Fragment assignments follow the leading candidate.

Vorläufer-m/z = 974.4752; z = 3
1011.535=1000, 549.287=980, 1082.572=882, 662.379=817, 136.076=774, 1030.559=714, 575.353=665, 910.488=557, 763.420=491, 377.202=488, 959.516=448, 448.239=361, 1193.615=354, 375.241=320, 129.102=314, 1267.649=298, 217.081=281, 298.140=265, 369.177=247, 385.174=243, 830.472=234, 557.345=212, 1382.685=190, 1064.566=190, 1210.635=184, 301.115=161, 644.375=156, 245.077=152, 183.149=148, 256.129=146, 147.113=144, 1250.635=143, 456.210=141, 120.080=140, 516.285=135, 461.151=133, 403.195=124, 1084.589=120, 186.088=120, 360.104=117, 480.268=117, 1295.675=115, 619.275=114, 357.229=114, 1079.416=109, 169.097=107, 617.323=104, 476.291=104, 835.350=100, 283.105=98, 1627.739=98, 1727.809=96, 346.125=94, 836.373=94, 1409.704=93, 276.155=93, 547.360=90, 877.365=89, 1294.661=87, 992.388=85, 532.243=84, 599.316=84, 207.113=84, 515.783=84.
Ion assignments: 120.080 is imm(F), 129.102 is y1-H2O, 136.076 is imm(Y), 147.113 is y1, 169.097 is PA internal, 186.088 is GQ internal, 217.081 is TD internal, 245.077 is DE internal, 256.129 is SPA internal, 276.155 is y2, 298.140 is PAE internal, 301.115 is DGQ internal, 346.125 is TDE internal, 357.229 is b3-H2O, 360.104 is DED internal, 369.177 is PAEA internal, 375.241 is b3, 377.202 is y3, 385.174 is SPAE internal, 448.239 is y4, 461.151 is TDED internal, 476.291 is b4, 480.268 is b9++, 515.783 is b10++, 516.285 is b10++ isotope, 532.243 is PAEAY internal, 547.360 is a5, 549.287 is y5, 557.345 is b5-H2O, 575.353 is b5, 644.375 is b6-H2O, 662.379 is b6, 763.420 is y7, 830.472 is b8, 910.488 is y8, 959.516 is b9, 1011.535 is y9, 1030.559 is b10, 1064.566 is y10-H2O, 1082.572 is y10, 1193.615 is b11, 1210.635 is y11, 1250.635 is y12-NH3, 1267.649 is y12, 1294.661 is b12, 1295.675 is b12 isotope, 1382.685 is y13, 1409.704 is b13, 1727.809 is y16
Candidate: KFVTVSPAEAYTDEDGQATFTITATEK picked at isotope +1
Certainty: 0.99
Elemental formula: C129H198N30O47 | Calculated mass: 2919.4026 Da | Bonds covered: 22 of 26 | Source protein: Big-1 domain-containing protein (BIY37_01210, A0A1V6M312) | Position in protein: 10-36 | Precursor neutral mass: 2920.404 Da (M+1 peak) | Order not shown by the fragments: K1-V3, P7-A8, T21-I22

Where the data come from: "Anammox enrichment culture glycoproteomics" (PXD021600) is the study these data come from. The study covers Candidatus Kuenenia stuttgartensis and Candidatus Brocadia sapporoensis. Conditions of this sample: material: enrichment culture biomass. Cleavage enzyme: trypsin. Instrument used: Q Exactive. Fragmentation used: HCD.